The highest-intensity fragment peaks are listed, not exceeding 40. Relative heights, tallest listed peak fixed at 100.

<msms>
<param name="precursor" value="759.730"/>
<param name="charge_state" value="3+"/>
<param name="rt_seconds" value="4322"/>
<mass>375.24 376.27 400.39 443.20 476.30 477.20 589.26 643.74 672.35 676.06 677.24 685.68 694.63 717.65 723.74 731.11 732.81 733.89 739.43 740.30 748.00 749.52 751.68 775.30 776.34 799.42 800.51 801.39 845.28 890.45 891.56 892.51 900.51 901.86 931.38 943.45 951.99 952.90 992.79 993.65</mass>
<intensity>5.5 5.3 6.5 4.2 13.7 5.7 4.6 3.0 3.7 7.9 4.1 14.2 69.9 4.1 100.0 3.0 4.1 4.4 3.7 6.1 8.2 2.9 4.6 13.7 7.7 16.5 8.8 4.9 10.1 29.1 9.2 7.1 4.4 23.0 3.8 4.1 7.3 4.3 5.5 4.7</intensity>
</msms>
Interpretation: (tmt)-DLAFVDPDDC(cam)TPLLTVTR 90%
Theoretical neutral mass: 2276.1561 Da; Share of listed intensity explained: 45%; Backbone bonds with an ion: 7 of 17; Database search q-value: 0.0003; Protein: Metal transporter CNNM1 (CNNM1, Q9NRU3); Position in protein: 483-500; Taxon: Homo sapiens; Measured neutral mass: 2276.168 Da; Residues the ladder does not order: D1-V5, P7-C10, P12-L13, V16-R18
Explained peaks: 375.24 -> y3, 476.30 -> y4, 589.26 -> y5, 799.42 -> y7, 900.51 -> y8, 694.63 -> y12²⁺, 775.30 -> b5, 890.45 -> b6, 845.28 -> b13²⁺, 951.99 -> b15²⁺, 477.20 -> y4 M+1, 776.34 -> b5 M+1, 800.51 -> y7 M+1, 891.56 -> b6 M+1

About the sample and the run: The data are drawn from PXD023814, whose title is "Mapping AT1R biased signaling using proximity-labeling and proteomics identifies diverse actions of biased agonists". The sample originates from Homo sapiens. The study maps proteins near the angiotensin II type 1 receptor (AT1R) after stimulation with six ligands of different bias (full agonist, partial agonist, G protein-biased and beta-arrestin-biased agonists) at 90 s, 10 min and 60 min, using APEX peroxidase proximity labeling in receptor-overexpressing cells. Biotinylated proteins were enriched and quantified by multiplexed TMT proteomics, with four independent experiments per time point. Recorded for this sample: material: cells (streptavidin-enriched proximity-labeled proteins); genotype: doxycycline-inducible AT1R-APEX overexpression; extract: biotin-streptavidin enrichment; method: TMT multiplexed labeling, Orbitrap. Protease used: trypsin. Dissociation method: CID. Fragments were measured at unit resolution, so match them within 0.5 m/z.